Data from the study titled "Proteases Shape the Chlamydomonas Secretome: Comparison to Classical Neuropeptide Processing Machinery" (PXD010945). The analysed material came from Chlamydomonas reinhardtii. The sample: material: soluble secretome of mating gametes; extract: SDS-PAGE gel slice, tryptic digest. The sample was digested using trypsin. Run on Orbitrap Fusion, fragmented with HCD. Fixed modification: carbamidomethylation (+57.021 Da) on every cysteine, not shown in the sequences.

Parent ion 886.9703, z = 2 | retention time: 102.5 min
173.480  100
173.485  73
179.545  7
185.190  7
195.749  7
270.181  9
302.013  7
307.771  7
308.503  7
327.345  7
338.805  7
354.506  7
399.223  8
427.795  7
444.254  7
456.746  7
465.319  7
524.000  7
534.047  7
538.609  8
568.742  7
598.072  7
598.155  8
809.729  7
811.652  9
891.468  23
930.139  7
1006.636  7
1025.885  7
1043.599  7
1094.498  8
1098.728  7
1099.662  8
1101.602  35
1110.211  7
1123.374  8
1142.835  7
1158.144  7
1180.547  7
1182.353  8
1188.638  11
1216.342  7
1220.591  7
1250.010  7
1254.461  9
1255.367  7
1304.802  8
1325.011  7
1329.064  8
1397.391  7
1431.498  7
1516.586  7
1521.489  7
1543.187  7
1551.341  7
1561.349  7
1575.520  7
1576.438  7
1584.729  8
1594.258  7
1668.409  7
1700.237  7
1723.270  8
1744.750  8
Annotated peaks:
mz,ion
891.468,y9+
1101.602,y11+ +PI
1188.638,y12+ +S
270.181,b3+ +VLG
399.223,b4+ +E
Proposed peptides:
* VLGEWSPIPVTYAGGAR 0.90
Modifications: none
Formula: C82H125N21O23
Monoisotopic mass: 1771.9257 Da
Backbone bonds with an ion: 5 of 16
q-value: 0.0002
Organism: Chlamydomonas reinhardtii
Observed mass: 1771.926 Da